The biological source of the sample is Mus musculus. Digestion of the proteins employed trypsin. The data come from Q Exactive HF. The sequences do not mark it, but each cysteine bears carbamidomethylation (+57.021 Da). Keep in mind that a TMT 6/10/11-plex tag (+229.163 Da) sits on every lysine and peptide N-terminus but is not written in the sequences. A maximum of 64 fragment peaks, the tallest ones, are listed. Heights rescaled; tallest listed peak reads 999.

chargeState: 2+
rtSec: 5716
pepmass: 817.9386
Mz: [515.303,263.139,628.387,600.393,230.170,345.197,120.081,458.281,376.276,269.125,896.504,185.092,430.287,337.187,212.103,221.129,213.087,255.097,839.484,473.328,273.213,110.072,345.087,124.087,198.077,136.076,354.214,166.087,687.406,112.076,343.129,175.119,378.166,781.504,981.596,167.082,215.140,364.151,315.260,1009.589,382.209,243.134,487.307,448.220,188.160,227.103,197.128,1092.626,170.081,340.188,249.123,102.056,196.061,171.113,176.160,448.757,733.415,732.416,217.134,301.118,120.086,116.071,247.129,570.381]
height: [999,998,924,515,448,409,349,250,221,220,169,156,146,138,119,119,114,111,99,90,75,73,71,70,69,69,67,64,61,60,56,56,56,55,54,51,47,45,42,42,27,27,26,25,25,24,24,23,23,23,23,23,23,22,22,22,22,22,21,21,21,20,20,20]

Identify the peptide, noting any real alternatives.
DIGLPNGLTFDPF
ID confidence: 0.99
Runners-up: none

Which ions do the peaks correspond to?
166.087: y1+, 263.139: y2+, 378.166: y3+, 345.197: b1+, 458.281: b2+, 515.303: b3+, 628.387: b4+, 839.484: b6+, 896.504: b7+, 1009.589: b8+, 1092.626: b9-H2O+, 430.287: a2+, 487.307: a3+, 600.393: a4+, 981.596: a8+, 171.113: internal IG, 185.092: internal DP-CO, 197.128: internal LT-H2O, 212.103: internal PN, 213.087: internal DP, 215.140: internal LT, 221.129: internal TF-CO, 249.123: internal TF, 269.125: internal PNG, 364.151: internal TFD, 382.209: internal GLPN, 120.081: Imm-F, 230.170: intact tag

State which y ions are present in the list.
y1, y2 and y3.

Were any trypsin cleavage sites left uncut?
No missed sites.

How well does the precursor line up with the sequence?
m/z (calc) = 817.9350; error = +4.4 ppm.

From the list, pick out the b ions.
b1, b2, b3, b4, b6, b7 and b8.